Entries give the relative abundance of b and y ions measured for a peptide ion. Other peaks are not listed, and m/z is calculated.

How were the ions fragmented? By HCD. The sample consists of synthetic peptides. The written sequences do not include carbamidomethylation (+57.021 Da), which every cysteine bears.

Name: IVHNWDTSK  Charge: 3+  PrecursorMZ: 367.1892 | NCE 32
<147.113, 5996> [y1]
<213.160, 419> [b2]
<234.145, 5708> [y2]
<335.193, 7236> [y3]
<350.219, 2062> [b3]
<444.204, 10000> [y7²⁺]
<450.219, 4661> [y4]
<464.262, 570> [b4]
<493.738, 1942> [y8²⁺]
<636.299, 2365> [y5]
<750.342, 7222> [y6]
<887.401, 597> [y7]

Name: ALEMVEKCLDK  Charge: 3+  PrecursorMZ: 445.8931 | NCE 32
<147.113, 5903> [y1]
<185.128, 5029> [b2]
<262.140, 3953> [y2]
<375.224, 1471> [y3]
<396.700, 528> [y6²⁺]
<446.234, 4021> [y7²⁺]
<511.754, 5181> [y8²⁺]
<535.254, 6841> [y4]
<576.275, 4502> [y9²⁺]
<632.817, 1858> [y10²⁺]
<663.349, 6753> [y5]
<792.392, 10000> [y6]
<891.460, 9346> [y7]
<1022.501, 2649> [y8]

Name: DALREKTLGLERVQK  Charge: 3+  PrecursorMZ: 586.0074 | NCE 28
<147.113, 5889> [y1]
<187.071, 1131> [b2]
<275.171, 870> [y2]
<300.155, 836> [b3]
<357.201, 623> [b6²⁺]
<407.725, 4014> [b7²⁺]
<415.248, 776> [y7²⁺]
<456.257, 952> [b4]
<464.267, 3313> [b8²⁺]
<471.790, 3425> [y8²⁺]
<522.314, 1926> [y9²⁺]
<585.299, 10000> [b5]
<613.841, 892> [b11²⁺]
<659.383, 2595> [y5]
<691.891, 792> [b12²⁺]
<713.394, 3892> [b6]
<741.425, 931> [b13²⁺]
<772.468, 1825> [y6]
<805.455, 5693> [b14²⁺]
<814.442, 4250> [b7]
<829.489, 8213> [y7]
<942.573, 1923> [y8]

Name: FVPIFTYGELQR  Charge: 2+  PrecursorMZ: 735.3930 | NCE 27
<175.119, 191> [y1]
<247.144, 828> [b2]
<303.178, 134> [y2]
<344.197, 333> [b3]
<416.262, 344> [y3]
<433.722, 22> [y7²⁺]
<457.281, 95> [b4]
<507.256, 198> [y8²⁺]
<545.304, 243> [y4]
<563.798, 90> [y9²⁺]
<602.326, 1954> [y5]
<612.325, 10000> [y10²⁺]
<661.859, 161> [y11²⁺]
<705.397, 54> [b6]
<765.389, 1768> [y6]
<866.437, 2856> [y7]
<1013.505, 7065> [y8]
<1126.589, 909> [y9]
<1223.642, 4038> [y10]

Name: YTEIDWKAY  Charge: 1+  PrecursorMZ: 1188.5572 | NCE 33
<265.118, 4209> [b2]
<381.213, 8989> [y3]
<394.161, 8823> [b3]
<507.245, 2256> [b4]
<567.293, 4272> [y4]
<622.272, 10000> [b5]
<682.320, 1628> [y5]
<795.404, 762> [y6]
<808.351, 3237> [b6]
<924.446, 324> [y7]
<936.446, 1025> [b7]
<1007.483, 7275> [b8]
<1025.494, 525> [y8]

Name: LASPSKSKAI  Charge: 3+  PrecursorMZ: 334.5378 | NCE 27
<132.102, 888> [y1]
<185.128, 726> [b2]
<203.139, 624> [y2]
<272.160, 114> [b3]
<273.684, 26> [y5²⁺]
<317.200, 227> [y6²⁺]
<331.234, 275> [y3]
<365.727, 10000> [y7²⁺]
<409.243, 2637> [y8²⁺]
<418.266, 712> [y4]
<435.756, 737> [b9²⁺]
<444.761, 806> [y9²⁺]
<546.361, 837> [y5]
<633.393, 1971> [y6]
<730.446, 2198> [y7]
<817.478, 69> [y8]

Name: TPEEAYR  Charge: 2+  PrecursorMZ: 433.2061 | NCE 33
<175.119, 1187> [y1]
<199.108, 2598> [b2]
<328.150, 204> [b3]
<338.182, 596> [y2]
<382.682, 10000> [y6²⁺]
<409.219, 2325> [y3]
<538.262, 5391> [y4]
<667.305, 7822> [y5]
<764.357, 2212> [y6]

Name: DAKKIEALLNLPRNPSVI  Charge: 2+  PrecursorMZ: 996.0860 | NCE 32
<187.071, 364> [b2]
<315.166, 1040> [b3]
<415.255, 622> [y4]
<443.261, 2954> [b4]
<556.345, 5029> [b5]
<685.388, 2649> [b6]
<685.399, 2649> [y6]
<756.425, 2185> [b7]
<782.452, 10000> [y7]
<788.962, 508> [b14²⁺]
<837.489, 531> [b15²⁺]
<839.007, 1552> [y15²⁺]
<869.509, 2424> [b8]
<881.005, 757> [b16²⁺]
<895.536, 3125> [y8]
<903.054, 1409> [y16²⁺]
<930.539, 2791> [b17²⁺]
<938.573, 1771> [y17²⁺]
<982.593, 2006> [b9]
<1009.579, 5093> [y9]
<1096.636, 922> [b10]
<1122.663, 5317> [y10]
<1209.720, 2241> [b11]
<1235.747, 2764> [y11]
<1306.773, 3843> [b12]
<1306.784, 3843> [y12]
<1435.827, 3208> [y13]
<1548.911, 1930> [y14]

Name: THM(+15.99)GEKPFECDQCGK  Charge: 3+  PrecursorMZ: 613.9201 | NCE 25
<147.113, 478> [y1]
<204.134, 919> [y2]
<222.089, 833> [b4²⁺]
<239.114, 6108> [b2]
<350.658, 65> [b6²⁺]
<364.165, 1140> [y3]
<384.144, 64> [y6²⁺]
<386.149, 906> [b3]
<399.184, 279> [b7²⁺]
<443.171, 85> [b4]
<472.718, 470> [b8²⁺]
<492.223, 773> [y4]
<522.200, 98> [y8²⁺]
<537.240, 446> [b9²⁺]
<570.726, 1536> [y9²⁺]
<572.213, 410> [b5]
<617.255, 225> [b10²⁺]
<634.774, 445> [y10²⁺]
<674.768, 1070> [b11²⁺]
<699.295, 174> [y11²⁺]
<700.308, 476> [b6]
<727.806, 3230> [y12²⁺]
<738.798, 447> [b12²⁺]
<767.281, 810> [y6]
<801.323, 10000> [y13²⁺]
<818.813, 262> [b13²⁺]
<847.324, 386> [b14²⁺]
<896.324, 661> [y7]
<1043.392, 272> [y8]
<1140.445, 749> [y9]

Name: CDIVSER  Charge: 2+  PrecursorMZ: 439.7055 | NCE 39
<175.119, 8994> [y1]
<276.065, 7930> [b2]
<304.162, 1120> [y2]
<389.149, 1427> [b3]
<391.194, 8491> [y3]
<490.262, 10000> [y4]
<603.346, 6636> [y5]
<718.373, 3450> [y6]